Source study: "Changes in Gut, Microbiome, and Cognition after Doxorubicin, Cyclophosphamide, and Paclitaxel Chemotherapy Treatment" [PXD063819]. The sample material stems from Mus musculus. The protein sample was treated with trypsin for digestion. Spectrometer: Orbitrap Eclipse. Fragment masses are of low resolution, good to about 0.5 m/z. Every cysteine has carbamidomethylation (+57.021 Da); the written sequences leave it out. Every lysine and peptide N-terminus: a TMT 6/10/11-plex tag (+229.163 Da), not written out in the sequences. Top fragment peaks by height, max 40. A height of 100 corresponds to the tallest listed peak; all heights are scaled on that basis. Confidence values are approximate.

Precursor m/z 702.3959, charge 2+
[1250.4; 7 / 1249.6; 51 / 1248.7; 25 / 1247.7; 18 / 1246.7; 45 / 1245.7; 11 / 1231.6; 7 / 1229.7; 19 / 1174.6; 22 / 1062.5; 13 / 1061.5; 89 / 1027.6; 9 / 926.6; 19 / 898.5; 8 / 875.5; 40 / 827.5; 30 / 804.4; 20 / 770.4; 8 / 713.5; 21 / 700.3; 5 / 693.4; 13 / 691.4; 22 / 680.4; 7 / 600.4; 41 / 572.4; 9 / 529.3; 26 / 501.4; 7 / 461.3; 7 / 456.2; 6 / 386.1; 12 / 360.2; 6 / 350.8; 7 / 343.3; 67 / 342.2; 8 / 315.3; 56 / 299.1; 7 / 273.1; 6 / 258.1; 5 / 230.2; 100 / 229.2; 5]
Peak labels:
691.4  y7
804.4  y8 +L
875.5  y9 +A
1061.5  y10 +W
343.3  b1 +I
529.3  b2 +W
600.4  b3 +A
713.5  b4 +L
770.4  b5 +G
827.5  b6 +G
926.6  b7 +V
1027.6  b8 +T
1229.7  b10 +SD
273.1  y2-NH3
360.2  y3-NH3
461.3  y4-NH3
315.3  a1
501.4  a2
572.4  a3
693.4  precursor-H2O^2+
1062.5  y10 M+1
Likeliest peptide: IWALGGVTSDR - 99%
PTMs: only the fixed ones
Chemical formula: C60[13C]4H103N16[15N]O18
Monoisotopic mass: 1402.7772 Da
Matched intensity: 60%
Bonds covered: 9 of 10
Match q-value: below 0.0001
Species: Mus musculus
Order taken from the database: S9-D10